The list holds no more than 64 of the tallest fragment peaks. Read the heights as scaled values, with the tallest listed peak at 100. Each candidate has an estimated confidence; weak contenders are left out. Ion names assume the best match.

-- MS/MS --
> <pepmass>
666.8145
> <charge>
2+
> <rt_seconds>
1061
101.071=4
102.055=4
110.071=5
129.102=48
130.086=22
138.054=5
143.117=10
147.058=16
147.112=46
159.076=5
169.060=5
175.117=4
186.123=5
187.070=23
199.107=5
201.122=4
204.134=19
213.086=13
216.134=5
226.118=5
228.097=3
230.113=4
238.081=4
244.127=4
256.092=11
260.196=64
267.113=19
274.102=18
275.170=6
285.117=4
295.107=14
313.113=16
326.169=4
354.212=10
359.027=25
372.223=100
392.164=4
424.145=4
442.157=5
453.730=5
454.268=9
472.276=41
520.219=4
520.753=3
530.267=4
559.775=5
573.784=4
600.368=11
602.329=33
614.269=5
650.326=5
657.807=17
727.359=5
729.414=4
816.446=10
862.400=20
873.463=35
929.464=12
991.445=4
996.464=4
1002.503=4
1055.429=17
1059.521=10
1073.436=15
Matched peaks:
m/z 147.112: y(1)
m/z 260.196: y(2)
m/z 472.276: y(4)
m/z 600.368: y(5)
m/z 729.414: y(6)
m/z 816.446: y(7)
m/z 873.463: y(8)
m/z 1002.503: y(9)
m/z 1059.521: y(10)
m/z 530.267: y(10)++
m/z 573.784: y(11)++
m/z 187.070: b(2)
m/z 274.102: b(3)
m/z 1073.436: b(11)
m/z 129.102: y(1)-H2O
m/z 130.086: y(1)-NH3
m/z 454.268: y(4)-H2O
m/z 169.060: b(2)-H2O
m/z 256.092: b(3)-H2O
m/z 313.113: b(4)-H2O
m/z 442.157: b(5)-H2O
m/z 1055.429: b(11)-H2O
m/z 102.055: a(1)
m/z 159.076: a(2)
m/z 657.807: p-H2O++
m/z 213.086: PD internal
m/z 326.169: PDI internal
Best hit: EGSGEGSEKPDIK
Estimated probability: 0.99
Molecular formula: C54H89N15O24
Monoisotopic mass: 1331.6205 Da
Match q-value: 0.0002
Protein: Protein FAM114A2 (MEDL_60450, A0A8S3V165)
Position in protein: 184-196
Protein's organism: Mytilus edulis

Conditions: Sample from Mytilus edulis. Sample conditions: material: digestive gland mitochondria; extract: phosphoprotein enrichment; treatment: normoxic control. Digested with trypsin. The data come from Q Exactive.